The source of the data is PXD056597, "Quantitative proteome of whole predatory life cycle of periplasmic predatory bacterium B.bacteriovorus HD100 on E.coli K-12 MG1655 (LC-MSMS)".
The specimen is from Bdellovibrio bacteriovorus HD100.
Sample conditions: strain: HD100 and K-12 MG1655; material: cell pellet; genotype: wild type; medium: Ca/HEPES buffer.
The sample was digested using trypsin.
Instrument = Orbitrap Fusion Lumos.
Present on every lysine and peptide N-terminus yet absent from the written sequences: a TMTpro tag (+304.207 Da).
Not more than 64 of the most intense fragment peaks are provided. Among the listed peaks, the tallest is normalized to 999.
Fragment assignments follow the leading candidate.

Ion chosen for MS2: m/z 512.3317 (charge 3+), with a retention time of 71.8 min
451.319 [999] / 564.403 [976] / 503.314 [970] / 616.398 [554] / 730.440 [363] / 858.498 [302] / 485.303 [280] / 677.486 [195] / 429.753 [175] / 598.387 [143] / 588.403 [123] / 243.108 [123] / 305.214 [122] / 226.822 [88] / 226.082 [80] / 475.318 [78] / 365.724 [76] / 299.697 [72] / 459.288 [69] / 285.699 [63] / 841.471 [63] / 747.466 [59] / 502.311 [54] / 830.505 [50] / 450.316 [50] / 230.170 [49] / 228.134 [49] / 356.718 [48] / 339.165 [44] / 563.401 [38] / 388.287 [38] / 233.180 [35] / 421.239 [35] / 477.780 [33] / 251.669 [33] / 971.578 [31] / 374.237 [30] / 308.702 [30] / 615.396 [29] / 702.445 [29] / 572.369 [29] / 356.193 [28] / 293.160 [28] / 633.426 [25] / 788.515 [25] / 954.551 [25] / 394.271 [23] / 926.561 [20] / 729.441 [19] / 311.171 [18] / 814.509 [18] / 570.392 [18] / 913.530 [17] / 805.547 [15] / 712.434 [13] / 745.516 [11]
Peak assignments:
* 451.319 = y_1
* 564.403 = y_2
* 677.486 = y_3
* 805.547 = y_4
* 503.314 = b_2
* 616.398 = b_3
* 730.440 = b_4
* 858.498 = b_5
* 971.578 = b_6
* 788.515 = y_4-NH3
* 485.303 = b_2-H2O
* 598.387 = b_3-H2O
* 712.434 = b_4-H2O
* 841.471 = b_5-NH3
* 954.551 = b_6-NH3
* 475.318 = a_2
* 588.403 = a_3
* 702.445 = a_4
* 830.505 = a_5
* 228.134 = int(IN)
* 243.108 = int(NQ)
* 356.193 = int(INQ)
* 305.214 = intact tag
Candidates:
1) PTINQLIK	0.99
Modifications: only the fixed ones
Elemental formula: C58[13C]14H125N13[15N]4O18
Monoisotopic mass: 1533.9740 Da
Precursor error: -0.4 ppm
Explained intensity: 79%
Bond coverage: 6 of 7
Protein's organism: Bdellovibrio bacteriovorus
Neutral mass: 1533.973 Da
Residues whose order the peaks leave open: P1-T2